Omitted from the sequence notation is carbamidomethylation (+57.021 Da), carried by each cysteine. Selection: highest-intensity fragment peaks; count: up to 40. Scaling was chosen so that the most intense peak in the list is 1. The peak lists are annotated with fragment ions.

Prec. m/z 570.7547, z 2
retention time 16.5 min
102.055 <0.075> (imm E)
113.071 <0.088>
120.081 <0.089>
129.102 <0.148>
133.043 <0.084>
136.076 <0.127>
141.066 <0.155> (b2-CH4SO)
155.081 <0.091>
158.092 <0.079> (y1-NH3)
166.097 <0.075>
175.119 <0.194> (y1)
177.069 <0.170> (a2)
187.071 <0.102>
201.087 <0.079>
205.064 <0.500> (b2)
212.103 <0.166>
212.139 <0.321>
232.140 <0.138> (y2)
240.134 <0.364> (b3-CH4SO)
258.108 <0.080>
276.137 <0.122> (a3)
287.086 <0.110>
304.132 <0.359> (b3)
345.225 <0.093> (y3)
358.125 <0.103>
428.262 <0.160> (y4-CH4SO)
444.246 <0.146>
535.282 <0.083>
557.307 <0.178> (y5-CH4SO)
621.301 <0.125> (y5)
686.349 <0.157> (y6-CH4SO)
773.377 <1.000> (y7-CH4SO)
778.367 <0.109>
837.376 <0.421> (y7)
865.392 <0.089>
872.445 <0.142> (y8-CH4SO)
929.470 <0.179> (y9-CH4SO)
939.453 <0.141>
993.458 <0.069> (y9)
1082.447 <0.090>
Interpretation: M(ox)GVSEEM(ox)LGR
Confidence: 99%
Could also be: none
Mods: oxidation on M1 and oxidation on M7; Calculated mass: 1139.4951 Da; Share of listed intensity explained: 67%; Bond coverage: 7 of 9; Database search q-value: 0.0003; Protein: Vacuolar proton pump subunit B (PHATRDRAFT_24978, B7FQQ8); Location: 107-116; Measured neutral mass: 1139.495 Da; Residues whose order the peaks leave open: S4-E5, E6-M7

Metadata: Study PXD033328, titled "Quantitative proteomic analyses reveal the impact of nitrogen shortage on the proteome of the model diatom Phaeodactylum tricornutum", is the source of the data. Taxonomy: Phaeodactylum tricornutum. Sample details: strain: Pt1 CCMP2561; material: cells; time: 7 days. The peptides come from proteins digested with trypsin. The spectra come from Q Exactive HF, and fragmentation was by HCD.